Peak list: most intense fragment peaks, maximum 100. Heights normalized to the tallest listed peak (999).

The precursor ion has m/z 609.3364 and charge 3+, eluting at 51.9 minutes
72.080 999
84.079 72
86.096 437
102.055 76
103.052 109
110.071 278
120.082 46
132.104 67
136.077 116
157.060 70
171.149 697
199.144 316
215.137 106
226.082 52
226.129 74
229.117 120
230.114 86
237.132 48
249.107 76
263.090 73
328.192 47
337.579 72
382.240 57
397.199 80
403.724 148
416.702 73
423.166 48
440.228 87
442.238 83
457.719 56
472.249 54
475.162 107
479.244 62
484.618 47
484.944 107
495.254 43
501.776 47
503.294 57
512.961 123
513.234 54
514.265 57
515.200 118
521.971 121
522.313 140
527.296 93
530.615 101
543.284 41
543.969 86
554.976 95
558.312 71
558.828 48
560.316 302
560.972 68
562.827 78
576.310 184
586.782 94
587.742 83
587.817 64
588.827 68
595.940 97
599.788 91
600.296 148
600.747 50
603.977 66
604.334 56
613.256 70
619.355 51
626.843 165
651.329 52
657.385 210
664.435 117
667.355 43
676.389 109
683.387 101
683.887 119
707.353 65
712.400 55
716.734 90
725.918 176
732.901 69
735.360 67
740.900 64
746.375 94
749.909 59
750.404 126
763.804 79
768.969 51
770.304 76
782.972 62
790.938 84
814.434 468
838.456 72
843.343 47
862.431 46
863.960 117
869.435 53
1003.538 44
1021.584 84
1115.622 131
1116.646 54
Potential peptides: {"VVENAHRPVLVVHIDE": "almost certain, 99%"}
Molecular formula: C81H132N24O24 | Theoretical neutral mass: 1824.9846 Da | Mass error: +1.5 ppm | Matched intensity: 46% | Bonds covered: 10 of 15 | Source protein: Universal stress protein (usp26, I3R3K0) | Neutral mass: 1824.987 Da
Matched peaks: 72.08 Imm-V; 86.10 Imm-L/I; 102.06 Imm-E; 110.07 Imm-H; 171.15 a2; 199.14 b2; 229.12 internal-VE; 237.13 internal-VH; 263.09 y2; 328.19 b3; 403.72 b7^2; 442.24 b4; 479.24 internal-NAHR; 495.25 b5-H2O; 501.78 b9^2; 513.23 y4; 558.31 b10^2; 576.31 y15^3; 657.39 b12^2; 683.89 y12-H2O^2; 725.92 b13^2; 740.90 y13-H2O^2; 749.91 y13^2; 814.43 y14^2; 863.96 y15^2; 1115.62 b10

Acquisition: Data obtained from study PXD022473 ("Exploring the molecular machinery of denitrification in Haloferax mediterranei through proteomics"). This sample is of Haloferax mediterranei ATCC 33500 origin. Recorded for this sample: strain: R-4 (ATCC 33500); material: membrane fraction (detergent micelles); genotype: wild type; treatment: anaerobic with 50 mM nitrate (denitrifying); time: 6 days anaerobic incubation; medium: 20% salt water with 0.5% yeast extract; extract: Triton X-100 solubilised membrane proteins; method: reversed-phase peptide LC, positive ESI QTOF, Auto MS/MS. Digest: trypsin. Method used for fragmentation: CID.